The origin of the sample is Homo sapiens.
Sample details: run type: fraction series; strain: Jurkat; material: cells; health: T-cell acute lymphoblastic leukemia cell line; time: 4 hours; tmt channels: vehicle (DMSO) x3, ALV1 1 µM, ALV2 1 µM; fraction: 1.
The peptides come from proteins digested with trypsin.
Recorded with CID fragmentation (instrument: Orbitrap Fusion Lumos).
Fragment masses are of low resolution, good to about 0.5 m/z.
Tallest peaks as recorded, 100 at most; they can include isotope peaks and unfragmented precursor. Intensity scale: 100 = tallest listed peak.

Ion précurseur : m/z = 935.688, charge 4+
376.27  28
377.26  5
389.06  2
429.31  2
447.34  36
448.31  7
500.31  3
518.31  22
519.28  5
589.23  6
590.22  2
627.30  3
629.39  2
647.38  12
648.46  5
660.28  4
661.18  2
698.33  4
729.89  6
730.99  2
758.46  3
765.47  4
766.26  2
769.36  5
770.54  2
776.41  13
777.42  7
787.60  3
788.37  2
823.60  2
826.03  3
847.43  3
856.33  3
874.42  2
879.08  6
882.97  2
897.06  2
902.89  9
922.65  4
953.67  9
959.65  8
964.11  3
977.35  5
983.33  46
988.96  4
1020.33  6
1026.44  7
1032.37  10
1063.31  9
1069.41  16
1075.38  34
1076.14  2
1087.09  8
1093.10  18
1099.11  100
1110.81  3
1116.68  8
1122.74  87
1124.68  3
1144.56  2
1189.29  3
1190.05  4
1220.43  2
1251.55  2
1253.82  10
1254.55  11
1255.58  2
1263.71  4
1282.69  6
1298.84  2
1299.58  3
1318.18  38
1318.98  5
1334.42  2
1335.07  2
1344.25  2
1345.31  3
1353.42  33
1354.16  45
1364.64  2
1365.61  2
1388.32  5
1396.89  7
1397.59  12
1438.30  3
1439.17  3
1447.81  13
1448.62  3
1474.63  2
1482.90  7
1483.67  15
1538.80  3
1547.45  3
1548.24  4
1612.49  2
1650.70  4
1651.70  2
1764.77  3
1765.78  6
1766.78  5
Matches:
  [Acetyl]-AGVEEVAASGSHLNGDLDPDDREEGAASTAEEAAK[TMT6plex], probability 99%
Explained intensity: 24%; Bonds covered: 15 of 34; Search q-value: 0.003; Order taken from the database: A1-V6, G10-N14, G15-D18, P19-R22, G25-A27, S28-T29
Fragment assignments:
mz,ion
376.27,y1+
447.34,y2+
518.31,y3+
647.38,y4+
776.41,y5+
847.43,y6+
627.30,b6+
698.33,b7+
769.36,b8+
856.33,b9+
1364.64,b14+
1764.77,b18+
1124.68,b22++
1253.82,b24++
1353.42,b27++
429.31,y2-H2O+
629.39,y4-H2O+
758.46,y5-H2O+
377.26,y1+ isotope
448.31,y2+ isotope
519.28,y3+ isotope
648.46,y4+ isotope
770.54,b8+ isotope
777.42,y5+ isotope